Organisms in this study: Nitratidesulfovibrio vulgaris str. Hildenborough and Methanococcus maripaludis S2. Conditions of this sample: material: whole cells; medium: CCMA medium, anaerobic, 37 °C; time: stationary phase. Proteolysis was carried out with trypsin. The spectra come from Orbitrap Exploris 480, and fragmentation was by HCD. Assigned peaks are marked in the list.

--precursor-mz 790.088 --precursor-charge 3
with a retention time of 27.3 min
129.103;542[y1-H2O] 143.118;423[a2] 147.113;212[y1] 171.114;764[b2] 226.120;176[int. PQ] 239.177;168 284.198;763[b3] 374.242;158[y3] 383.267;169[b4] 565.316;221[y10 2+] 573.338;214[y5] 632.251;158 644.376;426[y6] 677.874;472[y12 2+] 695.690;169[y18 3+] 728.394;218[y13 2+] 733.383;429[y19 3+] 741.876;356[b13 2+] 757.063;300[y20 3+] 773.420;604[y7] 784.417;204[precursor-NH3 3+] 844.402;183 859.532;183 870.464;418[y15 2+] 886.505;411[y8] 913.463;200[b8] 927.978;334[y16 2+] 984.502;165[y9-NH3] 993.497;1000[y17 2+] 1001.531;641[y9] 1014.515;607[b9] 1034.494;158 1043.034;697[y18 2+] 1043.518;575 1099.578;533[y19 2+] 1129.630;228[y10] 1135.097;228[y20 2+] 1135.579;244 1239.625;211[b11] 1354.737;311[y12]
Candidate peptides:
1. VALVMDHFTPQKDIEAAQQVK	very high
Modified residues: none | Elemental formula: C105H170N28O32S | Bond coverage: 16 of 20 | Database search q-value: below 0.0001 | From protein: 3-isopropylmalate dehydratase large subunit (leuC, Q726X4) | Taxon: Nitratidesulfovibrio vulgaris | Residues the ladder does not order: H7-F8, P10-Q11, A17-Q18, Q19-V20